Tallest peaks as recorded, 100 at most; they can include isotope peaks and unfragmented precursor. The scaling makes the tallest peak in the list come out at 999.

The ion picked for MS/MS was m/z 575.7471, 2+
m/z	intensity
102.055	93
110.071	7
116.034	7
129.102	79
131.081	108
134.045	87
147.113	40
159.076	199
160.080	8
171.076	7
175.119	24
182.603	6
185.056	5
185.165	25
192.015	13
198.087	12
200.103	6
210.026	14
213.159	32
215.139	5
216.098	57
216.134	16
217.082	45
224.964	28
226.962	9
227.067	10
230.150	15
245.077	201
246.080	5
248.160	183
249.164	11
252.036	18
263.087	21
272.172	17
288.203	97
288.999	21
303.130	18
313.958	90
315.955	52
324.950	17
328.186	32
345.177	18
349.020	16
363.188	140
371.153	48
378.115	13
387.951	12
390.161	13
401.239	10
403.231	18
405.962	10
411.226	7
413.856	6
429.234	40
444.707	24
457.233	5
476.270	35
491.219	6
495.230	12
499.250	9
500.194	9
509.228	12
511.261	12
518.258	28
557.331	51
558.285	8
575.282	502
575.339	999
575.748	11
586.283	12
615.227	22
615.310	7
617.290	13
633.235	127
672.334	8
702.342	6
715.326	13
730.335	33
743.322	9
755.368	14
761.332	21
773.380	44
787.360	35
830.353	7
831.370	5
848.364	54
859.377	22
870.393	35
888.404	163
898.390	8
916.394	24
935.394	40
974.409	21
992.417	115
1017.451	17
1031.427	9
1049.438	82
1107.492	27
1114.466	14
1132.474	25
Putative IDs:
1. SAGSSKPSADED [about even, 50%]
2. SGASSKPSADED [less likely, 25%]
3. other [less likely, 25%]
The peaks leave doubt about the order of one residue pair.
Identified fragments (top candidate):
- imm E, 102.055
- y1-H2O, 116.034
- a2, 131.081
- y1, 134.045
- b2, 159.076
- b2 iso1, 160.080
- b3-H2O, 198.087
- b3, 216.098
- int SK, 216.134
- y2-H2O, 245.077
- y2-H2O iso1, 246.080
- y2, 263.087
- b4, 303.130
- int PSAD, 371.153
- y3, 378.115
- b5, 390.161
- b10^2, 444.707
- b11^2, 509.228
- b6, 518.258
- prec^2, 575.748
- y6-H2O, 615.227
- b7, 615.310
- y6, 633.235
- b8, 702.342
- y7-H2O, 743.322
- b9-H2O, 755.368
- y7, 761.332
- b9, 773.380
- y8-H2O, 830.353
- y8, 848.364
- b10-H2O, 870.393
- b10, 888.404
- y9, 935.394
- y10-H2O, 974.409
- y10, 992.417
- b11, 1017.451

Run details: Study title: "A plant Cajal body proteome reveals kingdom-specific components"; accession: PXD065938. Organism: Nicotiana benthamiana. Sample details: material: leaf nuclear fractions and isolated Cajal bodies; extract: fluorescence-activated sorted nuclei and particles, crosslink reversed; method: label-free, Orbitrap Exploris 480, top20 HCD; pooled peak list. Digestion enzyme: trypsin. Fragment peaks have been charge-reduced to 1+ wherever their charge could be determined.